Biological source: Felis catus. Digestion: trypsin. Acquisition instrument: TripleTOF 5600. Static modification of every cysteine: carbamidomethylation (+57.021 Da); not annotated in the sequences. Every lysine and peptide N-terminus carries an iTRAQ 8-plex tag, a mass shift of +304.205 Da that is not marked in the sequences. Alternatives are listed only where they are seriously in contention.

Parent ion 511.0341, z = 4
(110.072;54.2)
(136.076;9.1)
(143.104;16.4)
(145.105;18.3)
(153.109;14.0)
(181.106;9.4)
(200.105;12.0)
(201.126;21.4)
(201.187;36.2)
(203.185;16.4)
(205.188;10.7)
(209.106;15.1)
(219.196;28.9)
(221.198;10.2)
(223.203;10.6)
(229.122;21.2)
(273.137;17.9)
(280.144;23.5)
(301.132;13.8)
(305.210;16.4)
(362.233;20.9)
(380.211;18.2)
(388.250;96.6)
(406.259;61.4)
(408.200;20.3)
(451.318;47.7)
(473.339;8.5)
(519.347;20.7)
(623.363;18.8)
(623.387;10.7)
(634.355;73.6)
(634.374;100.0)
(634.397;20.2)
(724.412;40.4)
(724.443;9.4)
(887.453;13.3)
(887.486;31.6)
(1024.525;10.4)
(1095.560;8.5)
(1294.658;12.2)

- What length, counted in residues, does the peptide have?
  A total of 14 residues.

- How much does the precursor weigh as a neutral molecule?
  2040.107 Da, which is the difference m/z − 1.00728 multiplied by 4.

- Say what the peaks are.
  451.32 y1 +K, 623.36 y3 +GD, 724.41 y4 +T, 887.49 y5 +Y, 1024.53 y6 +H, 1095.56 y7 +A, 1294.66 y10 +GAA, 406.26 b1 +T, 519.35 b2 +I, 634.37 b3 +D, 110.07 immonium H, 136.08 immonium Y, 305.21 intact tag

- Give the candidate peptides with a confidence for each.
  {"TIDLGAAAHYTGDK": "very high"}

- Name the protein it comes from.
  ENTH domain-containing protein (CLINT1, A0ABI7WVI9), residues 284 to 297.

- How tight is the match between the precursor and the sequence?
  Theory gives m/z 511.0348; the error is then -1.4 ppm.